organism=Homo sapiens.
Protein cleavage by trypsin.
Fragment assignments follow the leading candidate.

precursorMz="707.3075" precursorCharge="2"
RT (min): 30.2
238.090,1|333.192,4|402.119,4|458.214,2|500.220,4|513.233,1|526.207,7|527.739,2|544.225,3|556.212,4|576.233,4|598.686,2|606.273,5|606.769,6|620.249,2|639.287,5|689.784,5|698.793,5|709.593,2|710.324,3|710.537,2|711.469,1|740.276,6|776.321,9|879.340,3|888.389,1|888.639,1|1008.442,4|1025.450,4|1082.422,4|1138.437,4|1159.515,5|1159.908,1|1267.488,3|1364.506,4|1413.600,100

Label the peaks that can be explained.
333.192 y2; 888.389 y6; 1025.450 y7; 513.233 y7(2+); 606.273 y9(2+); 526.207 b5; 639.287 b6; 710.324 b7; 1267.488 b10; 1008.442 y7-NH3; 698.793 precursor-NH3(2+); 1413.600 precursor; 556.212 internal-LAQY[Phospho]; 606.769 y9(2+) M+1

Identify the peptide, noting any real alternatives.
{"AMGEHLAQY[Phospho]WK": 0.99}

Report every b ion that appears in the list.
b5, b6, b7 and b10.

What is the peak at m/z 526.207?
m/z 526.207 is due to b5, that is, the first 5 residues (AMGEH), charge 1+.